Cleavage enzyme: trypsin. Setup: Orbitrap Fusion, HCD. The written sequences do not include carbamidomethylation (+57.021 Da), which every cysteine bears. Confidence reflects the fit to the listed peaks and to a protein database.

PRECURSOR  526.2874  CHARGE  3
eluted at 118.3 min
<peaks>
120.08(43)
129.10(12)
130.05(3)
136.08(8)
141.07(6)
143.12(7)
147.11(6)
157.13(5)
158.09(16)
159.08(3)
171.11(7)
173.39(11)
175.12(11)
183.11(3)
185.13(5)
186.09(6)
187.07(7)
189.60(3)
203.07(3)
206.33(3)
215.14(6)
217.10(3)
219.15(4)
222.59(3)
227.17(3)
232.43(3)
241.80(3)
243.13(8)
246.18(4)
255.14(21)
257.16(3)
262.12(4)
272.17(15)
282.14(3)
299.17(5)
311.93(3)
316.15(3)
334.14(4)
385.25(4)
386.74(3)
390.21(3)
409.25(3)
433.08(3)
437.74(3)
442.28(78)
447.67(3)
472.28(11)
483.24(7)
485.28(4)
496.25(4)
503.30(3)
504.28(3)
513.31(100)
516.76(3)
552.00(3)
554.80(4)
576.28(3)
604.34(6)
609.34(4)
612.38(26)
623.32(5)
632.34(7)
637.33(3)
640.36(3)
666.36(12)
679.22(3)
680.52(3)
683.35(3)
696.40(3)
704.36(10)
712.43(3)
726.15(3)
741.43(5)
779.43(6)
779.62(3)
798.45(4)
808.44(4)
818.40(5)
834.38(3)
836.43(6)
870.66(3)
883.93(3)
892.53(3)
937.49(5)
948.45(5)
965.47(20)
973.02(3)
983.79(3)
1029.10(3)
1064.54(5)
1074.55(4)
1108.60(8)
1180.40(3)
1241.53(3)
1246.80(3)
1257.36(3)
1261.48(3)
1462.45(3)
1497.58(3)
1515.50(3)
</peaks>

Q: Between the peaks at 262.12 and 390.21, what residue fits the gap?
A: The gap amounts to 128.09; the matching residue is lysine (K) at residue mass 128.09.

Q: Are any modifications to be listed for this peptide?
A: Affirmative: deamidation on Q5.

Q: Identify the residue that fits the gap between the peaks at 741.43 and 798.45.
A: Difference 57.02, in line with glycine (G) (residue mass 57.02).

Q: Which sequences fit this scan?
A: FNKLQ[Deamidated]FGEVAGLPR [high, 99%]

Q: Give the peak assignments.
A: 175.12 [y1], 272.17 [y2], 385.25 [y3], 442.28 [y4], 513.31 [y5], 257.16 [y5++], 612.38 [y6], 741.43 [y7], 798.45 [y8], 1074.55 [y10], 262.12 [b2], 390.21 [b3], 503.30 [b4], 632.34 [b5], 836.43 [b7], 965.47 [b8], 483.24 [b8++], 1064.54 [b9], 158.09 [y1-NH3], 255.14 [y2-NH3], 485.28 [b4-H2O], 948.45 [b8-NH3], 808.44 [a7], 143.12 [int. VA-CO], 159.08 [int. GE-CO], 171.11 [int. VA], 187.07 [int. GE], 215.14 [int. LQ[Deamidated]-CO], 243.13 [int. LQ[Deamidated]], 334.14 [int. Q[Deamidated]FG], 120.08 [F immonium]